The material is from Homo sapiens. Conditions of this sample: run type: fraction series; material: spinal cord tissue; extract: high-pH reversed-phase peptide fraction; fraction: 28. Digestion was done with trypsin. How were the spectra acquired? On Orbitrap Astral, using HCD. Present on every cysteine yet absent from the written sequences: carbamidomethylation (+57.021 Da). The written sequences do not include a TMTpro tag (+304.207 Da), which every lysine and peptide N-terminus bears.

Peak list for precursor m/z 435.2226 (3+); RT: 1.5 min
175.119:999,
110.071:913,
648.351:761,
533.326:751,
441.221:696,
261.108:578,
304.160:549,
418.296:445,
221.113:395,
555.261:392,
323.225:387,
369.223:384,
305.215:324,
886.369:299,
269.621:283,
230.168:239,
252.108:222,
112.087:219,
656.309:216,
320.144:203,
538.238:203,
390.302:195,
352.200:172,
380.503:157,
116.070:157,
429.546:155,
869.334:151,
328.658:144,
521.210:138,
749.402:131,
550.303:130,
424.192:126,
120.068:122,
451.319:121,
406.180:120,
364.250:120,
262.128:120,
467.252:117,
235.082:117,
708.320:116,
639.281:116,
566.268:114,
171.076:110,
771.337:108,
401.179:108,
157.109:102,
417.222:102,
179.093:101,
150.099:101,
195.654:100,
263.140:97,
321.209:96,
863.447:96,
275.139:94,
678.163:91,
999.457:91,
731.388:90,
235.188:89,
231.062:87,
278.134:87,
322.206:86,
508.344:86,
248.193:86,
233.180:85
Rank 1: LDDTNHER
Conf.: almost certain, 99%
Theoretical neutral mass: 1302.6489 Da | Precursor mass error: -2.2 ppm | Protein match: 2',3'-cyclic-nucleotide 3'-phosphodiesterase (CNP, P09543) | Protein's organism: Homo sapiens | Cleavage: one end was not made by the enzyme | Residues the ladder does not order: none
Annotated peaks: 110.071 -> immonium H; 112.087 -> immonium R-NH3; 157.109 -> y1-H2O; 175.119 -> y1; 221.113 -> y3 2+; 231.062 -> internal-DD; 252.108 -> internal-NH; 269.621 -> y4-NH3 2+; 278.134 -> y4 2+; 304.160 -> y2; 305.215 -> intact tag; 320.144 -> y5-NH3 2+; 328.658 -> y5 2+; 390.302 -> a1; 418.296 -> b1; 424.192 -> y3-NH3; 429.546 -> parent-NH3 3+; 441.221 -> y3; 533.326 -> b2; 538.238 -> y4-NH3; 555.261 -> y4; 639.281 -> y5-NH3; 648.351 -> b3; 656.309 -> y5; 731.388 -> b4-H2O; 749.402 -> b4; 771.337 -> y6; 863.447 -> b5; 869.334 -> y7-NH3; 886.369 -> y7